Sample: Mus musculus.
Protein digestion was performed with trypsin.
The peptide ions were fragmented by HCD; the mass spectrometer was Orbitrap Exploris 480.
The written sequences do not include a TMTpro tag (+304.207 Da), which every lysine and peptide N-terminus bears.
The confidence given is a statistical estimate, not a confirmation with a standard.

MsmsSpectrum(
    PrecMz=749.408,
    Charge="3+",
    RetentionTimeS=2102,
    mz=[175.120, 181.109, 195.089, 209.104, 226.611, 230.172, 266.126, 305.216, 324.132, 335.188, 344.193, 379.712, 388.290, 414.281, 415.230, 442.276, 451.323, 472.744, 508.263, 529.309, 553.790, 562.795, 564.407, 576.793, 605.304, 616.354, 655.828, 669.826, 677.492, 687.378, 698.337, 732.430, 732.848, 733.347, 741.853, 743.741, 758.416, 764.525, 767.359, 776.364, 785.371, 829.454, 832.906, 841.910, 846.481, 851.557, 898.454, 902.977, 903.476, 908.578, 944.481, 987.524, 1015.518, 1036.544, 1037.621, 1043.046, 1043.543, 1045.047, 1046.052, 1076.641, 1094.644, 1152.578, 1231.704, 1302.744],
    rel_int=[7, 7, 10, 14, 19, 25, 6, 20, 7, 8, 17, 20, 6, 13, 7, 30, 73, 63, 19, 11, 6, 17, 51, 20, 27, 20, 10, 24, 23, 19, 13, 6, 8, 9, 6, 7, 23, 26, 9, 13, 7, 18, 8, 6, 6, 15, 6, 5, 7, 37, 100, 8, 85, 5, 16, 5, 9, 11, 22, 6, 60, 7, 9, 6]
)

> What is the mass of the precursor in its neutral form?
Evaluating 3 × (m/z − 1.00728) gives 2245.202 Da.

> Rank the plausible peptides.
HSSAAADAHGEGSSLLK
How sure: 99%

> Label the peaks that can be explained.
b7	944.481
b8	1015.518
y1	451.323
b7++	472.744
y8	1094.644
y2	564.407
y6	908.578
b1	442.276
b10++	605.304
y4	764.525
b11++	669.826
b5	758.416
y3	677.492
b5++	379.712
b9++	576.793
intact tag	305.216
y9++	616.354
b4	687.378
b8++	508.263
b6	829.454
b4++	344.193
y7	1037.621
y5	851.557
int(AH)	209.104
b14-H2O++	776.364
a1	414.281
b12++	698.337
b2	529.309
int(HG)	195.089
b13-H2O++ isotope	733.347
y9	1231.704
b13-H2O++	732.848
b15-H2O++	832.906
a8	987.524
b4-H2O++	335.188
b14++	785.371
int(AH-CO)	181.109
b9	1152.578
b6++	415.230
precursor-NH3+++	743.741
int(DAH)	324.132
y16++ isotope	903.476
y10	1302.744
y8-H2O	1076.641
b13++	741.853
int(AHG)	266.126
b16++	898.454
b15++	841.910
y16++	902.977

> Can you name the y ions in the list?
y1, y2, y3, y4, y5, y6, y7, y8, y9, y10 and y16.

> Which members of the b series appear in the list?
b1, b2, b4, b5, b6, b7, b8, b9, b10, b11, b12, b13, b14, b15 and b16.

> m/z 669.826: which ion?
Peak m/z 669.826 -> b11++: the first 11 residues (HSSAAADAHGE), charge 2+.